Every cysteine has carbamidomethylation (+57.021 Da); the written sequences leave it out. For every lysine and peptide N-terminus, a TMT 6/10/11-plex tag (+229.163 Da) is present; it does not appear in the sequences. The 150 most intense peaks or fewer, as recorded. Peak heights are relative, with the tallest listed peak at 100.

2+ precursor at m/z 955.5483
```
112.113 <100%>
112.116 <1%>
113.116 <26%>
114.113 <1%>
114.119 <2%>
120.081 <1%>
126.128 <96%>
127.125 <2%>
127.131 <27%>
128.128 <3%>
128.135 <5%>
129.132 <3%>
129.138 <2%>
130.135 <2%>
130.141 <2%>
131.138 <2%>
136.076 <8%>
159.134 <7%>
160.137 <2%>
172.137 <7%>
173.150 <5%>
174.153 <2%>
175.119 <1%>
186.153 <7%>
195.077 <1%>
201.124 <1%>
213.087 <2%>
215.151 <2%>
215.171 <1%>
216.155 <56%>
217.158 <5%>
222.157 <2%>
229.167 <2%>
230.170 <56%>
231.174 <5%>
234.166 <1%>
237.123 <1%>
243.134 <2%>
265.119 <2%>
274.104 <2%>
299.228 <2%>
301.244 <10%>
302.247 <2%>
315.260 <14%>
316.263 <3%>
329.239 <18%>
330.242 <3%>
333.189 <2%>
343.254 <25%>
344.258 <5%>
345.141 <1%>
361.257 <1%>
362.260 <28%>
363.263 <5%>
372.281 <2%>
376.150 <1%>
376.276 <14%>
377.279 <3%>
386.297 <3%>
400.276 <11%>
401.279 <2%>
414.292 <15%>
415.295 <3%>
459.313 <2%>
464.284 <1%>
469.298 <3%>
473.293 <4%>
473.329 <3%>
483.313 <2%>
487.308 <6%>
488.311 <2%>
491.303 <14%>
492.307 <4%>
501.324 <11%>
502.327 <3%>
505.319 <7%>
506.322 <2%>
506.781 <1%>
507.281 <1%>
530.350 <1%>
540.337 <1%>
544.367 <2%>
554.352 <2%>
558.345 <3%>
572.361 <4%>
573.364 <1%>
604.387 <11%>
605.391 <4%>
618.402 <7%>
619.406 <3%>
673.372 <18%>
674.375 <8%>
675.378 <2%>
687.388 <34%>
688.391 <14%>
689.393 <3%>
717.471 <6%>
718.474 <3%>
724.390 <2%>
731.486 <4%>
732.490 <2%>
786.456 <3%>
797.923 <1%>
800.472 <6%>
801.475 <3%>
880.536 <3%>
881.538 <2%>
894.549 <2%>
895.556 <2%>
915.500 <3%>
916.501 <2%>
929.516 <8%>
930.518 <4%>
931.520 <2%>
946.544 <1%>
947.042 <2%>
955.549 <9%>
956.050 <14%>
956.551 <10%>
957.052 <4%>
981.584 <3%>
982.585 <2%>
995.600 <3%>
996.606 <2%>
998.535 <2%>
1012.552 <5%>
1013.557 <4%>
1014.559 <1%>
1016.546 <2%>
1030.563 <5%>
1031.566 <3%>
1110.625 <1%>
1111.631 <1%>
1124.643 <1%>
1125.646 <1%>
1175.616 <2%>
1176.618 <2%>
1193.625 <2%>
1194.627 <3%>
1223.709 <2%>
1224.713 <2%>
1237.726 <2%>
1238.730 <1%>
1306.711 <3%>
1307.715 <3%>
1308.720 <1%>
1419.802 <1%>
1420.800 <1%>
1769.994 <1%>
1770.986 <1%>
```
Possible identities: unassigned
Measured neutral mass: 1909.082 Da

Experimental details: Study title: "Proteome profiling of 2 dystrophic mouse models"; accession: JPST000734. In terms of species, the sample is from Mus musculus. Digestion enzyme: trypsin. Spectra were acquired by HCD fragmentation; the instrument was Q Exactive.